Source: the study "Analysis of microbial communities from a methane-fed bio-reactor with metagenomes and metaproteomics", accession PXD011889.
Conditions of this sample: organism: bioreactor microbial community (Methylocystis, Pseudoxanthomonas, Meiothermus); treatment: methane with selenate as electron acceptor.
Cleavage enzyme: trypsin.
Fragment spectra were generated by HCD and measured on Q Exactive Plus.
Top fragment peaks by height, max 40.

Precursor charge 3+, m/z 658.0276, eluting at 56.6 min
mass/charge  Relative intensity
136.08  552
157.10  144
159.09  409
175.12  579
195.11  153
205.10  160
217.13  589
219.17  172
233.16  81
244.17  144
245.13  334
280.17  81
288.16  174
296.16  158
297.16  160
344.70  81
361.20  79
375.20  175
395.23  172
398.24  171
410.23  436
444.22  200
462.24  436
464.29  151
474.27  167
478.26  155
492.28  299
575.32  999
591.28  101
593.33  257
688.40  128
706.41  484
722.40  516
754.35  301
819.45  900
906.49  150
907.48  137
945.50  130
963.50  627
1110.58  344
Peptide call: GVPPPTVTLFGSPFITWR
Match probability: 99%
Mods: none; Calculated monoisotopic mass: 1971.0618 Da; Explained intensity: 69%; Cleavages seen: 10 of 17; From protein: Type 2A encapsulin shell protein SrpI-like domain-containing protein (LMG27198_24460, A0A9W6GV50); Location: 200-217
Peak assignments: 175.12 (y1), 361.20 (y2), 462.24 (y3), 575.32 (y4), 722.40 (y5), 819.45 (y6), 410.23 (y6^2+), 906.49 (y7), 963.50 (y8), 1110.58 (y9), 157.10 (b2), 945.50 (y8-18), 195.11 (int. PP), 205.10 (int. FG), 217.13 (int. PF-28), 245.13 (int. PF), 296.16 (int. PPT), 395.23 (int. PPTV), 492.28 (int. PPPTV), 593.33 (int. PPPTVT), 159.09 (immonium W)